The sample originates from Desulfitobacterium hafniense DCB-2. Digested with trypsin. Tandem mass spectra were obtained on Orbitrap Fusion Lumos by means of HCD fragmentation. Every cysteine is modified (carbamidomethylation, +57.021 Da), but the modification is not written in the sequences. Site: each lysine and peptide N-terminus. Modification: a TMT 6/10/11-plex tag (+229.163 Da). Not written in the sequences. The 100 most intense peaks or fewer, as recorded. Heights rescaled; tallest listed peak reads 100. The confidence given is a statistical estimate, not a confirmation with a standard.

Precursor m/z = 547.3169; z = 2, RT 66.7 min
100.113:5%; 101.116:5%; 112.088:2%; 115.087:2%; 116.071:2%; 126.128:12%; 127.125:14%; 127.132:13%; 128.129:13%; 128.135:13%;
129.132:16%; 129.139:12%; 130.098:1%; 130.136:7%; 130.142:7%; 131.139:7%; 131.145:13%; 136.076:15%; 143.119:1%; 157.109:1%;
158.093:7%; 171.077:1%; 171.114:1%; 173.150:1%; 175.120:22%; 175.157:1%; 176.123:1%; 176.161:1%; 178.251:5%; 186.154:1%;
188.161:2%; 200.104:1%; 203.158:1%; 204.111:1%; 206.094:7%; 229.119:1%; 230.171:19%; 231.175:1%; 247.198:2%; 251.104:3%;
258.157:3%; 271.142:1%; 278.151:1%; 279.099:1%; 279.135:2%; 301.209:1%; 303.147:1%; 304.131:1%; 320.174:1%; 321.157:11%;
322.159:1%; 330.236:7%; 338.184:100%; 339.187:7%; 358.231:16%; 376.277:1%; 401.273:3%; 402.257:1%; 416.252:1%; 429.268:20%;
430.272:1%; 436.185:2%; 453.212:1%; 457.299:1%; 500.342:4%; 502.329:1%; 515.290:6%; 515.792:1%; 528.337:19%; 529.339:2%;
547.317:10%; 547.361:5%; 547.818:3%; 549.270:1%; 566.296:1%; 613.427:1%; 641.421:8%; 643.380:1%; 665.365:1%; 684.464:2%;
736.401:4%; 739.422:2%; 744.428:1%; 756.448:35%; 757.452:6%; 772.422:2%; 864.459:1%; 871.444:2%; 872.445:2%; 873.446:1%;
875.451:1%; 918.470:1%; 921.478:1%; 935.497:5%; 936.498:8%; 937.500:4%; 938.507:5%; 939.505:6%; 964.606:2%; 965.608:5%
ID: QAVLDYR
Posterior probability: 99%
Other possibilities: none found
Error: +5.7 ppm
Intensity explained: 80%
Bonds covered: 6 of 6
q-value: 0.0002
From protein: Precorrin-3B C17-methyltransferase (Dhaf_1300, B8G238)
Protein positions: 187-193
Taxon: Desulfitobacterium hafniense
Observed mass: 1092.619 Da
Assignments: y2 at 338.184, b5 at 756.448, y1 at 175.120, b2 at 429.268, cleaved tag at 230.171, b3 at 528.337, tag reporter at 129.132, b1 at 358.231, imm. Y at 136.076, tag reporter at 127.125, tag reporter at 128.129, tag reporter at 127.132, tag reporter at 128.135, tag reporter at 131.145, tag reporter at 126.128, tag reporter at 129.139, y2-NH3 at 321.157, precursor²⁺ at 547.317, b4 at 641.421, tag reporter at 130.136, y1-NH3 at 158.093, a1 at 330.236, tag reporter at 130.142, tag reporter at 131.139, y2 iso1 at 339.187, b5 iso1 at 757.452, y6 at 736.401, a3 at 500.342, precursor²⁺ iso1 at 547.818, a2 at 401.273, int DY-CO at 251.104, b3 iso1 at 529.339, y3-NH3 at 436.185, imm. R-NH3 at 112.088, b5-NH3 at 739.422, b2 iso1 at 430.272, y1-H2O at 157.109, y2-H2O at 320.174, int AV at 171.114, int DY at 279.099, y4 at 566.296, a4 at 613.427, cleaved tag iso1 at 231.175, y4-NH3 at 549.270, y5 at 665.365, int AV-CO at 143.119, y3 at 453.212, int LD at 229.119, y2-NH3 iso1 at 322.159, y1 iso1 at 176.123